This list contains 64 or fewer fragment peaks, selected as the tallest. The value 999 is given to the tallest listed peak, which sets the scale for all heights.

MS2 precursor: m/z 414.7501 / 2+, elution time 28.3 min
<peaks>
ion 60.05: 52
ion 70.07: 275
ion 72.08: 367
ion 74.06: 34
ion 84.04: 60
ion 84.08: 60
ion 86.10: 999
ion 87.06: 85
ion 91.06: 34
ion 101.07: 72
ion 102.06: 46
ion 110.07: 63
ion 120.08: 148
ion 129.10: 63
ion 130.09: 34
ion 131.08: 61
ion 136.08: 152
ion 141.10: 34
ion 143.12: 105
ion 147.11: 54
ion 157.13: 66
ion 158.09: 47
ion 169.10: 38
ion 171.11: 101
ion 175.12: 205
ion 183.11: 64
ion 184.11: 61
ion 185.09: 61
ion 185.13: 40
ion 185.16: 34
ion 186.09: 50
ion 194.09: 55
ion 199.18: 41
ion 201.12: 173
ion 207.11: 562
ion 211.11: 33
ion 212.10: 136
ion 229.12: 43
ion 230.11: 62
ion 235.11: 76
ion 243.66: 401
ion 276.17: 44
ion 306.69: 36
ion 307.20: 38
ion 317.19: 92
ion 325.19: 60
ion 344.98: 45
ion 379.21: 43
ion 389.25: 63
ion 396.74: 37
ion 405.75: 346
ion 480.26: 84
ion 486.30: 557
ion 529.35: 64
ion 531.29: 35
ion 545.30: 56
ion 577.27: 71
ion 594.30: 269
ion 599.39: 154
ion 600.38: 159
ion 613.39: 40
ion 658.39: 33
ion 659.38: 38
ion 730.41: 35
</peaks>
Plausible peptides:
#1 QTLPLTR: 0.99
Mods: none
Molecular formula: C36H65N11O11
Error: -1.0 ppm
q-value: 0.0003
Measured neutral mass: 827.486 Da
Peak identities:
175.12,y1
276.17,y2
389.25,y3
486.30,y4
243.66,y4^2
599.39,y5
230.11,b2
158.09,y1-NH3
212.10,b2-H2O
325.19,b3-H2O
101.07,a1
405.75,precursor-H2O^2
70.07,immonium P
74.06,immonium T
84.04,immonium Q-NH3
86.10,immonium L/I

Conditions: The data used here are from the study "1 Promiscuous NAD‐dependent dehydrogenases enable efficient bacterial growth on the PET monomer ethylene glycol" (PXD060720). Sample species: Paracoccus denitrificans SD1. Recorded for this sample: material: cells. Digested with trypsin. For these measurements the instrument was Orbitrap Exploris 480 and fragmentation was done by HCD.